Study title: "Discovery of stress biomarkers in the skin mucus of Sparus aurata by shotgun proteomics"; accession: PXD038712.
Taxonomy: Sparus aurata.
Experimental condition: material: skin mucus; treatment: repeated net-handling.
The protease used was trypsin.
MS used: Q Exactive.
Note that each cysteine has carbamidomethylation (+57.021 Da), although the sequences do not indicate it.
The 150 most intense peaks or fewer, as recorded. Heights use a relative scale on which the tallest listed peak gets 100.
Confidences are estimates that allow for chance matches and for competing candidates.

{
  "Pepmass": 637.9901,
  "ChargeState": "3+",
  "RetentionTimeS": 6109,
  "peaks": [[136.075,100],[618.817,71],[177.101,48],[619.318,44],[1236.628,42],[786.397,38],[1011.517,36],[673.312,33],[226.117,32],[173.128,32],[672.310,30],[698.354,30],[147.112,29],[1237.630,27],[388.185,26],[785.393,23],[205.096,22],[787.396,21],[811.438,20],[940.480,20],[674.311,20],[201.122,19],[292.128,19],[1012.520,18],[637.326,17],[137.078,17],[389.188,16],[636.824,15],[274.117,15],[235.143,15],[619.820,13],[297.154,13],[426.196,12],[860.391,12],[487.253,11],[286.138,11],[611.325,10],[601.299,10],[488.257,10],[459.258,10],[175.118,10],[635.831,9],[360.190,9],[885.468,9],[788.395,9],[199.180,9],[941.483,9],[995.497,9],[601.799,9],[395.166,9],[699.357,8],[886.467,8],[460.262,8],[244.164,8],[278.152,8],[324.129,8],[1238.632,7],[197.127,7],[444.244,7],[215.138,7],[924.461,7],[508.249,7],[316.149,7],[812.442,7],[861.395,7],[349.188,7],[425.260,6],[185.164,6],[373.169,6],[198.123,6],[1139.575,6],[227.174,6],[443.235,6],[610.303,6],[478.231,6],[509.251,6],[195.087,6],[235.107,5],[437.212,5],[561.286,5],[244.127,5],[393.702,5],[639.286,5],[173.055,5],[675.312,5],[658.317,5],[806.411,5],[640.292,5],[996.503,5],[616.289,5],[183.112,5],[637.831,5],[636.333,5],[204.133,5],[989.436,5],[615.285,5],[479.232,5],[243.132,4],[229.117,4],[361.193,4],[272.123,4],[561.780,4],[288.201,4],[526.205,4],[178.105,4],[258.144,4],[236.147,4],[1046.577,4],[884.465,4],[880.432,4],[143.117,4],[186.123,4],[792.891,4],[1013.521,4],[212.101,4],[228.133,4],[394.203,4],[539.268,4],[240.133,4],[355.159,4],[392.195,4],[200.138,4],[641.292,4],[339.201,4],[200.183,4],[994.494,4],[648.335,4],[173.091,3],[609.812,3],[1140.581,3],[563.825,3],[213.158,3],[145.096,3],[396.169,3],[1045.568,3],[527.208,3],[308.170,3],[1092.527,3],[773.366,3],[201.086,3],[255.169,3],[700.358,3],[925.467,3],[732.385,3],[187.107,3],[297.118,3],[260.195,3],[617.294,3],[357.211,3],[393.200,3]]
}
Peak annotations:
175.118	y1
288.201	y2
425.260	y3
611.325	y5
698.354	y6
811.438	y7
940.480	y8
1011.517	y9
1139.575	y10
1236.628	y11
618.817	y11++
205.096	b2
292.128	b3
994.494	y9-NH3
561.286	y10-H2O++
561.780	y10-NH3++
609.812	y11-H2O++
610.303	y11-NH3++
274.117	b3-H2O
658.317	b7-H2O
177.101	a2
240.133	internal-ISG-H2O
258.144	internal-ISG
272.123	internal-DGV
286.138	internal-LDG
297.154	internal-PQA
316.149	internal-SLD
324.129	internal-GEH
373.169	internal-SLDG
426.196	internal-PQAE
437.212	internal-GEHL
178.105	a2 M+1
619.318	y11++ M+1
619.820	y11++ M+2
699.357	y6 M+1
700.358	y6 M+2
812.442	y7 M+1
941.483	y8 M+1
1012.520	y9 M+1
1013.521	y9 M+2
1140.581	y10 M+1
1237.630	y11 M+1
1238.632	y11 M+2
Possible sequences:
* GFSLDGVPQAEISGEHLR: 99%
Calculated mass: 1910.9486 Da; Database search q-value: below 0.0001; Neutral mass: 1910.948 Da